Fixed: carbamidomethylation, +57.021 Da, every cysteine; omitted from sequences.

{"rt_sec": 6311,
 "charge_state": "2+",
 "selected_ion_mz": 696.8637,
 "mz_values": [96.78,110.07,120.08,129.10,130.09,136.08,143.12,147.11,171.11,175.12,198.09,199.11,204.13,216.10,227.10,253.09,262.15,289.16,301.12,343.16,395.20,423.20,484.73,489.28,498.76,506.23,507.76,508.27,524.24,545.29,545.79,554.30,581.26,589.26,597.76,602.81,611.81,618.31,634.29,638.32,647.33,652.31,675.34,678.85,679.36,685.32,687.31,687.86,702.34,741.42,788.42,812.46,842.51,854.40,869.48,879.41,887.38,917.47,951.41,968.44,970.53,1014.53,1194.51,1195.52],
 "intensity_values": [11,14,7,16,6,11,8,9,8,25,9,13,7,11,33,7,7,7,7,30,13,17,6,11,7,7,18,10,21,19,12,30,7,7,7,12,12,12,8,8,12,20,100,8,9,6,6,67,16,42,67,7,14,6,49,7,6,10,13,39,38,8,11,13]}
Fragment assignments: {"y1": 175.12, "y3": 289.16, "y7": 741.42, "y8": 812.46, "y9": 869.48, "y10": 970.53, "y11++": 554.30, "y12++": 611.81, "y13++": 647.33, "b2": 171.11, "b4": 423.20, "b5": 524.24, "b6": 581.26, "b7": 652.31, "y11-H2O++": 545.29, "y11-NH3++": 545.79, "y12-H2O++": 602.81, "y13-H2O++": 638.32, "b5-H2O": 506.23, "b7-H2O": 634.29, "a2": 143.12, "a4": 395.20, "precursor-H2O++": 687.86, "PE-CO internal": 199.11, "PE internal": 227.10, "DH internal": 253.09, "immonium H": 110.07}
Match: VADHTGAPEILGGR - 0.99
Calculated mass: 1391.7157 Da; Mass error: -2.1 ppm; Bonds covered: 9 of 13; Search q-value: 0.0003; Measured neutral mass: 1391.713 Da; Residues the ladder does not order: P8-L11

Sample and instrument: Sample details: organism: Synechococcus; treatment: cyanophage infection. enzyme=trypsin. Spectra were acquired by HCD fragmentation; the instrument was Q Exactive.